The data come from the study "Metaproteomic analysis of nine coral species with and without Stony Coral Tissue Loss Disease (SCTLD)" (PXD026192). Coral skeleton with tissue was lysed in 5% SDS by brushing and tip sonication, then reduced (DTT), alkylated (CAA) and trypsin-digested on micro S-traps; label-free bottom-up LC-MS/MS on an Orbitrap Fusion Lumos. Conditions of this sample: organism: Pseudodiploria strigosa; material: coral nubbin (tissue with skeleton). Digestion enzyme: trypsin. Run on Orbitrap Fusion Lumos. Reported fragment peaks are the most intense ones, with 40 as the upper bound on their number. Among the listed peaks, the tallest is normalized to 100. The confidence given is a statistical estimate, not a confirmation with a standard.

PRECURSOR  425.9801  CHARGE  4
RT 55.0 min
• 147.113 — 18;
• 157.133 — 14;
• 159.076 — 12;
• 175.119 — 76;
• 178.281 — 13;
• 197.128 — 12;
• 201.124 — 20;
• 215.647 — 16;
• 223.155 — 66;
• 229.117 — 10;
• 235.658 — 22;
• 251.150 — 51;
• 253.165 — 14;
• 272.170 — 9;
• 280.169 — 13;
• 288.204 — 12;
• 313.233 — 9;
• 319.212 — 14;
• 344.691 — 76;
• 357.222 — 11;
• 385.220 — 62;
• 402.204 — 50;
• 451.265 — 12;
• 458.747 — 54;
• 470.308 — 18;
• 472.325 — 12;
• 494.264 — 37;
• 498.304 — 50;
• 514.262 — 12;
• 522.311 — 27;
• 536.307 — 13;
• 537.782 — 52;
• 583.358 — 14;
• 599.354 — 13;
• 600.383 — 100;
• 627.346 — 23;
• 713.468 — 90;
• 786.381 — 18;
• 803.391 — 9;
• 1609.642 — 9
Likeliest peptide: IRDLESALDEEVRR
Chance of being right: 99%
Not ruled out: none in contention
Modifications: none | Calculated monoisotopic mass: 1699.8853 Da | Precursor error: +3.5 ppm | Share of listed intensity explained: 55% | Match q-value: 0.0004 | Observed mass: 1699.891 Da | Order not shown by the fragments: I1-D3, V12-R13
Fragment ions:
• 147.113 — 18 "none";
• 157.133 — 14 "none";
• 159.076 — 12 "int SA";
• 175.119 — 76 "y1";
• 178.281 — 13 "none";
• 197.128 — 12 "none";
• 201.124 — 20 "int DL-CO";
• 215.647 — 16 "y3++";
• 223.155 — 66 "none";
• 229.117 — 10 "int DL";
• 235.658 — 22 "none";
• 251.150 — 51 "none";
• 253.165 — 14 "b2-NH3";
• 272.170 — 9 "none";
• 280.169 — 13 "y4++";
• 288.204 — 12 "none";
• 313.233 — 9 "none";
• 319.212 — 14 "none";
• 344.691 — 76 "y5++";
• 357.222 — 11 "a3";
• 385.220 — 62 "b3";
• 402.204 — 50 "y6++";
• 451.265 — 12 "none";
• 458.747 — 54 "y7++";
• 470.308 — 18 "a4";
• 472.325 — 12 "none";
• 494.264 — 37 "y8++";
• 498.304 — 50 "b4";
• 514.262 — 12 "int RDLE";
• 522.311 — 27 "none";
• 536.307 — 13 "none";
• 537.782 — 52 "y9++";
• 583.358 — 14 "none";
• 599.354 — 13 "a5";
• 600.383 — 100 "none";
• 627.346 — 23 "b5";
• 713.468 — 90 "none";
• 786.381 — 18 "y6-NH3";
• 803.391 — 9 "none";
• 1609.642 — 9 "none"